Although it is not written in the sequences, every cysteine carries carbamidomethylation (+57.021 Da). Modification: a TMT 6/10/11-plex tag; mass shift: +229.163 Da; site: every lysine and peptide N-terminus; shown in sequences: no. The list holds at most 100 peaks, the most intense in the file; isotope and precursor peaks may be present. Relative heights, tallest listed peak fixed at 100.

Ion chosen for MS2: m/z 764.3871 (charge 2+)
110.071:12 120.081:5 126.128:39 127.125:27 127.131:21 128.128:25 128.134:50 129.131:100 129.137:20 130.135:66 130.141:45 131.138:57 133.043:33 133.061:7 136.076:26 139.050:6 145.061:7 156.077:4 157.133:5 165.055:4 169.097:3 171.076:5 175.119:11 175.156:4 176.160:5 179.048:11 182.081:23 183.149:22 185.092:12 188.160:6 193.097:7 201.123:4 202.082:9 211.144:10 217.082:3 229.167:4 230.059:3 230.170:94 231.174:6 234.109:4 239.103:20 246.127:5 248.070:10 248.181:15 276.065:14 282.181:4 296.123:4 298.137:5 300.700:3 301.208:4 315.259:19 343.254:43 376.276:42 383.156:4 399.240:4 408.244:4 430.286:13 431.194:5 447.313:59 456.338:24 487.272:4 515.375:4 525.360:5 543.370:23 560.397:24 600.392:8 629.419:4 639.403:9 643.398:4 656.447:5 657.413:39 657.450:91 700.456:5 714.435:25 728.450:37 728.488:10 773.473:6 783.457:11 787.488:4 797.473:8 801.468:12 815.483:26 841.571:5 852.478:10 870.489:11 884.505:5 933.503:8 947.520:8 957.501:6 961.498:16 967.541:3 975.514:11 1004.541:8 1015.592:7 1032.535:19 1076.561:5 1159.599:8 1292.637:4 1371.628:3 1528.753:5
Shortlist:
- ISIGGGSCAISGGY, 99%
Mods: only the fixed ones
Chemical formula: C62[13C]4H107N16[15N]O22S
Calculated mass: 1526.7602 Da
Bonds covered: 13 of 13
Order not fixed by the main ion series: none
Fragment assignments: 126.13 = tag reporter; 127.13 = tag reporter; 127.13 = tag reporter; 128.13 = tag reporter; 128.13 = tag reporter; 129.13 = tag reporter; 129.14 = tag reporter; 130.14 = tag reporter; 130.14 = tag reporter; 131.14 = tag reporter; 133.04 = imm(C(cam)); 136.08 = imm(Y); 182.08 = y1; 202.08 = int. GGS; 230.17 = tag ion; 231.17 = tag ion 13C; 239.10 = y2; 296.12 = y3; 315.26 = a1; 343.25 = b1; 383.16 = y4; 430.29 = b2; 515.38 = a3; 525.36 = b3-18; 543.37 = b3; 600.39 = b4; 629.42 = a5; 639.40 = b5-18; 657.41 = b5; 714.44 = b6; 773.47 = a7; 783.46 = b7-18; 801.47 = b7; 933.50 = a8; 961.50 = b8; 1004.54 = a9; 1032.54 = b9

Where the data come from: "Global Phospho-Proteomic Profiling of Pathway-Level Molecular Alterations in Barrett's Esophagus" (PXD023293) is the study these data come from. This one is from Homo sapiens. Digested with trypsin. Instrument: Q Exactive HF-X. Charge deconvolution was applied to those fragments whose charge was readable.